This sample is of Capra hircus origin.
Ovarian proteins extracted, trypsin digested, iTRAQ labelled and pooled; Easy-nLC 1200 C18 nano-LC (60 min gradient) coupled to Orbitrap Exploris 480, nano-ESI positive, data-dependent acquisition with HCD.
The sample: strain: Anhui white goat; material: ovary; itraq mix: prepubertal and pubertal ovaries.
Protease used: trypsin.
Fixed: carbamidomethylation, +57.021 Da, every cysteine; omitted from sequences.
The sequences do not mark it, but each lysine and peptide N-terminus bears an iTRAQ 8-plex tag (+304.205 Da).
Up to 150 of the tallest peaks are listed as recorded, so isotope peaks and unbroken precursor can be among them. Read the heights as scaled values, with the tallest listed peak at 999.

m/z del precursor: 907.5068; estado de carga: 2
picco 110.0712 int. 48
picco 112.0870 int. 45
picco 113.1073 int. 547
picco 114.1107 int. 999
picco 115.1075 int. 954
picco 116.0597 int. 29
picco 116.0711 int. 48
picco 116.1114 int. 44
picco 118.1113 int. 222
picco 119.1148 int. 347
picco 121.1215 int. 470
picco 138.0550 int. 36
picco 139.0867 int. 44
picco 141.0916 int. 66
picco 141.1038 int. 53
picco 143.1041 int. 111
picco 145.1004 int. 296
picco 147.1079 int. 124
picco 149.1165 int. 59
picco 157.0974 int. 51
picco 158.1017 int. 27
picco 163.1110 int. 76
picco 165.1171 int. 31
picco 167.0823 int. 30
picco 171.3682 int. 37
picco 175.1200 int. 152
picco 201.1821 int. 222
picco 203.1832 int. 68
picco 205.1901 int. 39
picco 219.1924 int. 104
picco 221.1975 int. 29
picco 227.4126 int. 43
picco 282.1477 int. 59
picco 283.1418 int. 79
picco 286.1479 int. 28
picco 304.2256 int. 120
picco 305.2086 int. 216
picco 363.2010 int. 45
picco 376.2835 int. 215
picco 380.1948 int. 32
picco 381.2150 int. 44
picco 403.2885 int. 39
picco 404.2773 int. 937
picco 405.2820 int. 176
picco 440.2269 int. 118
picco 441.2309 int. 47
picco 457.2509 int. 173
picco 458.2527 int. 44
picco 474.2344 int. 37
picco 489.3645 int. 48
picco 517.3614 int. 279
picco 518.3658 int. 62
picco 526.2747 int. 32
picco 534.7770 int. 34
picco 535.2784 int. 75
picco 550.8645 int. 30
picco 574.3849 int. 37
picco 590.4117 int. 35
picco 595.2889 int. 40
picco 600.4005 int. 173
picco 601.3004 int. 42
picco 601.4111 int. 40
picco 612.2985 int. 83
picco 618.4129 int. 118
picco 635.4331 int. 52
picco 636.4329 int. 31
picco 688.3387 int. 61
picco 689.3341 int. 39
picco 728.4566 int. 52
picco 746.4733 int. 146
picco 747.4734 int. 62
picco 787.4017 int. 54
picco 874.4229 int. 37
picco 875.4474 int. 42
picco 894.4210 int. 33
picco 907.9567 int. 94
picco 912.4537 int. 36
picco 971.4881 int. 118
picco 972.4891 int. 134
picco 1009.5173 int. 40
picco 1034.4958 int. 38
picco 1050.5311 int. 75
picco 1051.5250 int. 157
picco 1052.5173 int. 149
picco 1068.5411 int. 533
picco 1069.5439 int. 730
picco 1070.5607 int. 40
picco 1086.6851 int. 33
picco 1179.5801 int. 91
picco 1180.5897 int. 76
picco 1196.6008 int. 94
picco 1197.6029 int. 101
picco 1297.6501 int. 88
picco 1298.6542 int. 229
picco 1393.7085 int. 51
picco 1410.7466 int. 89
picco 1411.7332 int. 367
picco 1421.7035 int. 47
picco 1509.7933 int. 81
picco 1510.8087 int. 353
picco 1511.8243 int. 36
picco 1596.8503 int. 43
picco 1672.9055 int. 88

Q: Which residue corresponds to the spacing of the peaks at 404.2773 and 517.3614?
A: It works out to 113.0841, which fits leucine or isoleucine (L/I) (residue mass 113.0841).

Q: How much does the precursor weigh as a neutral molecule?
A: That works out to 1812.999 Da: (m/z − 1.00728) × 2.

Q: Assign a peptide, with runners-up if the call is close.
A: VLTQPPSVSGSPGQR
Certainty: confident

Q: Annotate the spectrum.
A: {"112.09": "imm. R-NH3", "113.11": "reporter", "114.11": "reporter", "115.11": "reporter", "116.11": "reporter", "118.11": "reporter", "119.11": "reporter", "121.12": "reporter", "175.12": "y_1+", "283.14": "internal PGQ", "286.15": "y_2-NH3+", "376.28": "a_1+", "381.22": "internal PPSV", "404.28": "b_1+", "405.28": "b_1+ M+1", "440.23": "y_4-NH3+", "441.23": "y_4-NH3+ M+1", "457.25": "y_4+", "458.25": "y_4+ M+1", "489.36": "a_2+", "517.36": "b_2+", "518.37": "b_2+ M+1", "526.27": "y_5-H2O+", "534.78": "y_11++", "590.41": "a_3+", "600.40": "b_3-H2O+", "601.30": "y_6+", "618.41": "b_3+", "688.34": "y_7+", "728.46": "b_4-H2O+", "746.47": "b_4+", "747.47": "b_4+ M+1", "787.40": "y_8+", "874.42": "y_9+", "971.49": "y_10+", "972.49": "y_10+ M+1", "1050.53": "y_11-H2O+", "1051.53": "y_11-NH3+", "1068.54": "y_11+", "1179.58": "y_12-NH3+", "1180.59": "y_12-NH3+ M+1", "1196.60": "y_12+", "1197.60": "y_12+ M+1", "1297.65": "y_13+", "1393.71": "y_14-NH3+", "1410.75": "y_14+"}

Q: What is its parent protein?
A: Ig-like domain-containing protein (A0A452G6C7), residues 22 to 36 (other genes whose proteins hold it: 2).

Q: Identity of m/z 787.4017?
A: The annotation at m/z 787.4017 is y_8+, which stands for the last 8 residues (VSGSPGQR), charge 1+.